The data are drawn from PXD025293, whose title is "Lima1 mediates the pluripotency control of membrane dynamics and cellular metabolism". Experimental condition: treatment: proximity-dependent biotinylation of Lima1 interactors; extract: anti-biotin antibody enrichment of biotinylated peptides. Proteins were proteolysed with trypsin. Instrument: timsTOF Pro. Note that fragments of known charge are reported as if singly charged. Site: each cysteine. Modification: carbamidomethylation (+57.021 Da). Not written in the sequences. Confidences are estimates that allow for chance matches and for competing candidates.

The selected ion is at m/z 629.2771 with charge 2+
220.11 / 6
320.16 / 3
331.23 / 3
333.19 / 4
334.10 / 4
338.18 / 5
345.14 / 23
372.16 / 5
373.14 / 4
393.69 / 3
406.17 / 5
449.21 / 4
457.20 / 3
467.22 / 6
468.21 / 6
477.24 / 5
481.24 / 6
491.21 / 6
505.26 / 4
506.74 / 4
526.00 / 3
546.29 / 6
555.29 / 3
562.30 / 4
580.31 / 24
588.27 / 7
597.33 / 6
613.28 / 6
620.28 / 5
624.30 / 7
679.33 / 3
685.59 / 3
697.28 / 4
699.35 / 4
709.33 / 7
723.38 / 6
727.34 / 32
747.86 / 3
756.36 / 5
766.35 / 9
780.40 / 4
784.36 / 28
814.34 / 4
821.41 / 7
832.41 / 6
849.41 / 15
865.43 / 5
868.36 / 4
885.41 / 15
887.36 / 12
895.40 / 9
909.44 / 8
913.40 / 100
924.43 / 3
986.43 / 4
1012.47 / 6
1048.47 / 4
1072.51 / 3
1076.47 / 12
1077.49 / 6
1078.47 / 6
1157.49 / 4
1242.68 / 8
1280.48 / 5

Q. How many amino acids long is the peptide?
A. Its length is 10 residues.

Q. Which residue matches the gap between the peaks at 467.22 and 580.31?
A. The spacing comes out at 113.09. That corresponds to leucine or isoleucine (L/I), residue mass 113.08.

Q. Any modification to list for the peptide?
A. Yes. To report: oxidation on M6.

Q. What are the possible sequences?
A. VHTELM(ox)GEYY (99%)

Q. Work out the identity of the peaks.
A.
334.10 internal-M(ox)GE
338.18 b3
345.14 y2
449.21 b4-18
457.20 b8^2+
467.22 b4
481.24 internal-HTEL
491.21 internal-TELM(ox)
562.30 b5-18
580.31 b5
699.35 a6
709.33 b6-18
727.34 b6
756.36 a7
766.35 b7-18
784.36 b7
849.41 b8-64
885.41 a8
895.40 b8-18
913.40 b8
1012.47 b9-64
1048.47 a9
1076.47 b9

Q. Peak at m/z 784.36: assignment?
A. m/z 784.36 is labelled b7, which refers to the first 7 residues (VHTELMG), charge 1+.

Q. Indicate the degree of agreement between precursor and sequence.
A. Referenced to the computed m/z of 629.2764, the error is +1.0 ppm.

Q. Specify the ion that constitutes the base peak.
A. The peak at m/z 913.40 is b8: the first 8 residues (VHTELMGE), charge 1+.

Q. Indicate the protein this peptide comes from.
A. L-threonine 3-dehydrogenase, mitochondrial (Tdh, Q8K3F7), residues 200 to 209.